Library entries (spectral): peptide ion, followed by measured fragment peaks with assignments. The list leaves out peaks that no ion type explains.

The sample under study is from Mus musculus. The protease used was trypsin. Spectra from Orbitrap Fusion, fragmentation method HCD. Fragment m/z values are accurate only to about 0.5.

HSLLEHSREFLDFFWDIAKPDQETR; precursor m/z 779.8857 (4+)
159.1 14% = W immonium
175.1 11% = y1
225.1 15% = b2
276.2 15% = y2
437.4 11% = y7²⁺
529.4 9% = y9²⁺
533.3 14% = y4
745.4 74% = y6
746.4 35% = y6 isotope
775.8 100% = precursor-H2O⁴⁺
776.5 29% = a7
791.4 20% = b19³⁺
806.6 24% = b13²⁺
873.4 15% = y7
880.2 25% = b14²⁺
889.7 13% = y21³⁺
927.5 21% = y8-NH3 or y22³⁺
944.5 19% = y8
965.1 37% = y23³⁺
994.2 51% = y24³⁺
1030.7 69% = b16²⁺
1087.4 18% = b17²⁺
1122.8 23% = b18²⁺
Confidence: near certain

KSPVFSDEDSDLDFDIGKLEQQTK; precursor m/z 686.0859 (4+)
129.1 46% = y1-H2O
412.3 33% = b4
559.3 21% = b5
580.4 21% = y10²⁺
633.3 18% = y5
654.0 60% = y11²⁺
711.6 100% = y12²⁺
761.4 36% = b7
768.2 59% = y13²⁺
825.6 54% = y14²⁺
868.8 31% = y15²⁺
917.6 19% = y16-H2O²⁺
926.7 62% = y16²⁺
931.5 31% = y8
1005.5 20% = b9
1207.5 15% = b11
Confidence: near certain

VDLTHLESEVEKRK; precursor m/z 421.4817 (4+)
129.2 100% = y1-H2O
147.2 38% = y1
215.2 36% = b2
303.2 26% = y2
373.4 25% = y9³⁺
431.3 40% = y3
452.9 60% = y11³⁺
529.0 68% = y13³⁺
559.5 39% = y9²⁺
560.4 56% = y4
627.7 34% = y10²⁺
659.4 28% = y5
678.6 46% = y11²⁺
Confidence: very likely